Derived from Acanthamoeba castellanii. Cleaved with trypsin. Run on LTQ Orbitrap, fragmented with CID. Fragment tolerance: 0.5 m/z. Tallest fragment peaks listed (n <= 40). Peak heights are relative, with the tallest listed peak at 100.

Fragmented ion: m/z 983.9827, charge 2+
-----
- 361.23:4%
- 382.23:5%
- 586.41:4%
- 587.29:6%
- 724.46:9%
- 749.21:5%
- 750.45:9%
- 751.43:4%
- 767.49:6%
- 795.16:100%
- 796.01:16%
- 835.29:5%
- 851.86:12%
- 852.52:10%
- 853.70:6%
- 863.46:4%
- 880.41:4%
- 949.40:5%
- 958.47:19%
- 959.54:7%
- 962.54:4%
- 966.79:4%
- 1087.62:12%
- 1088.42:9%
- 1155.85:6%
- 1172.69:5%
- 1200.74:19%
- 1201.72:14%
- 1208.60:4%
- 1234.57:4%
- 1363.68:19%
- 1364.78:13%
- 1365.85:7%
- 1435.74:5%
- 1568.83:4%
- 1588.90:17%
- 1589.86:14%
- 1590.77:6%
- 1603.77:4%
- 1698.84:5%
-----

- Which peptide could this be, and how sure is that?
  YTNPGAYLEYAENVILH (0.99)

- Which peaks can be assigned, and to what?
  382.23 (y3 +ILH); 724.46 (y6 +ENV); 958.47 (y8 +YA); 1087.62 (y9 +E); 1200.74 (y10 +L); 1363.68 (y11 +Y); 1588.90 (y14 +PGA); 795.16 (y14²⁺); 851.86 (y15²⁺ +N); 767.49 (b7); 880.41 (b8 +L); 1172.69 (b10 +EY); 1698.84 (b15); 361.23 (b3-H2O); 586.41 (b6-H2O); 587.29 (b6-NH3); 749.21 (b7-H2O); 750.45 (b7-NH3); 863.46 (b8-NH3); 1568.83 (b14-NH3); 751.43 (b7-NH3+i); 959.54 (y8+i); 1088.42 (y9+i); 1201.72 (y10+i); 1364.78 (y11+i); 1589.86 (y14+i)

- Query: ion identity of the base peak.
  Identity of m/z 795.16: y14²⁺ - the last 14 residues (PGAYLEYAENVILH), charge 2+.

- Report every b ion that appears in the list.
  b7, b8, b10 and b15.

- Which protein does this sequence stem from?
  Carboxylic ester hydrolase (ACA1_183640, L8H9L6), residues 222 to 238.